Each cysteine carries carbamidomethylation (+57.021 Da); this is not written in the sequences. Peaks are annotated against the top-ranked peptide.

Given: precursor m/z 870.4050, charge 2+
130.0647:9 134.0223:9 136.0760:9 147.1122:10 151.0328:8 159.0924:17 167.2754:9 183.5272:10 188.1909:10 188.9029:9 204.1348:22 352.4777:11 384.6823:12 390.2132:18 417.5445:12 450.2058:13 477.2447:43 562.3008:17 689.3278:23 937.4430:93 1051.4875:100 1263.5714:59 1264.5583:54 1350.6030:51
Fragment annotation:
y1 147.1122
y2 204.1348
y3 390.2132
y4 477.2447
y6 689.3278
b4 562.3008
b7 937.4430
b8 1051.4875
b10 1263.5714
b11 1350.6030
imm. Y 136.0760
imm. W 159.0924
Possible peptides:
* YLERPYDNPN(+0.98)SWGK | almost certain
Mods: deamidation on N10 | Formula: C79H110N20O25 | Theoretical neutral mass: 1738.7951 Da | Share of listed intensity explained: 74% | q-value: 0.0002 | Precursor neutral mass: 1738.795 Da

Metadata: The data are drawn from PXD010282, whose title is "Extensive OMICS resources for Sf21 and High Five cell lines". Species listed for the study: Spodoptera frugiperda and Trichoplusia ni. Sample details: strain: High Five; material: cells; extract: tryptic peptides, high pH reversed-phase prefractionated; method: MaxQuant Andromeda peak list, HCD FTMS. The protein sample was treated with trypsin for digestion. Where isotope peaks gave a fragment's charge, it was converted to its singly charged m/z.